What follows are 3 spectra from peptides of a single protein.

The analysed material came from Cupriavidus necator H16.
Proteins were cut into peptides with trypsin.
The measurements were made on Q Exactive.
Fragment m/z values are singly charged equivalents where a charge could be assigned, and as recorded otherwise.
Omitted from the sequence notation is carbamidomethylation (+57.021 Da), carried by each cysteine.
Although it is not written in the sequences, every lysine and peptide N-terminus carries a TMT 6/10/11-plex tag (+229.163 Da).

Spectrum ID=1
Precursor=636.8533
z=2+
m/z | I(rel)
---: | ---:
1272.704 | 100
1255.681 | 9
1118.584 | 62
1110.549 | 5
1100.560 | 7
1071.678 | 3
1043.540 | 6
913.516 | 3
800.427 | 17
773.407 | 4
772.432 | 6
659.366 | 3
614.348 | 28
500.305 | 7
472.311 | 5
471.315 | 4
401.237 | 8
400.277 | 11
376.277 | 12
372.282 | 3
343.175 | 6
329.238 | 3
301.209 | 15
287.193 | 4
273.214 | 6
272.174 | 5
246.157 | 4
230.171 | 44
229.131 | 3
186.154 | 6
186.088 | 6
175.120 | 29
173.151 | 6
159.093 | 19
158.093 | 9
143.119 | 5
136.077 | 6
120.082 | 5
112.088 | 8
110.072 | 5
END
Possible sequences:
1. GNVNWINAR (confidence 0.99)
Peak assignments: 112.088 = Imm-R-NH3, 158.093 = y1-NH3, 159.093 = Imm-W, 175.120 = y1, 229.131 = y2-NH3, 230.171 = intact tag, 246.157 = y2, 287.193 = b1, 343.175 = y3-NH3, 401.237 = b2, 472.311 = a3, 500.305 = b3, 614.348 = b4, 659.366 = y5, 772.432 = a5, 773.407 = y6, 800.427 = b5, 913.516 = b6, 1272.704 = prec

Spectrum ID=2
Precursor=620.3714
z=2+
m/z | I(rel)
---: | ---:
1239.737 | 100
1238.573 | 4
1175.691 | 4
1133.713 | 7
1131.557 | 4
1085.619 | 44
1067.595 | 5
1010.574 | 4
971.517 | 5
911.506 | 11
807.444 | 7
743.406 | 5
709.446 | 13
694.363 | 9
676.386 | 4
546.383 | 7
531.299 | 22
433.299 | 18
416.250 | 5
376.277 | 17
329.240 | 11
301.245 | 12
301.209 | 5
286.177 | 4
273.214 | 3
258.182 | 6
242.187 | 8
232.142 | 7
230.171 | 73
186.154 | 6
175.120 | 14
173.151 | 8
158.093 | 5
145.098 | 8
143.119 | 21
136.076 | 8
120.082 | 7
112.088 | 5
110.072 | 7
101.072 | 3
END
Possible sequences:
1. VSDYIGK (confidence 0.98)
Peak assignments: 136.076 = Imm-Y, 230.171 = intact tag, 301.245 = a1, 329.240 = b1, 376.277 = y1, 433.299 = y2, 531.299 = b3, 546.383 = y3, 694.363 = b4, 709.446 = y4, 807.444 = b5, 911.506 = y6, 1239.737 = prec

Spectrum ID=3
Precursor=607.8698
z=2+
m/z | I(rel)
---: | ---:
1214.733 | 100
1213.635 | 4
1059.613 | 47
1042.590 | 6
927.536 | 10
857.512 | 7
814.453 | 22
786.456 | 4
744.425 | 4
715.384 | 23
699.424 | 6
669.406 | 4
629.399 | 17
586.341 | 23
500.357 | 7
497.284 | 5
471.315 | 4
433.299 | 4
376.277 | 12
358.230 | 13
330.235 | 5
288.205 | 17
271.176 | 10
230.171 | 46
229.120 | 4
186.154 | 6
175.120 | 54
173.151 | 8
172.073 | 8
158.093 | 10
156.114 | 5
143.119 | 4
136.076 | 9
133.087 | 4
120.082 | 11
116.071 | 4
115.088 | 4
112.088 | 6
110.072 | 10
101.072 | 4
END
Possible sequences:
1. QLDEVILR (confidence 0.99)
Peak assignments: 101.072 = Imm-Q, 112.088 = Imm-R-NH3, 158.093 = y1-NH3, 175.120 = y1, 229.120 = int LD, 230.171 = intact tag, 271.176 = y2-NH3, 288.205 = y2, 330.235 = a1, 358.230 = b1, 471.315 = b2, 500.357 = y4, 586.341 = b3, 629.399 = y5, 715.384 = b4, 744.425 = y6, 786.456 = a5, 814.453 = b5, 857.512 = y7, 927.536 = b6, 1214.733 = prec

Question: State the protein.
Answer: Glutamate synthase [NADPH] large chain (gltB1, Q0K672).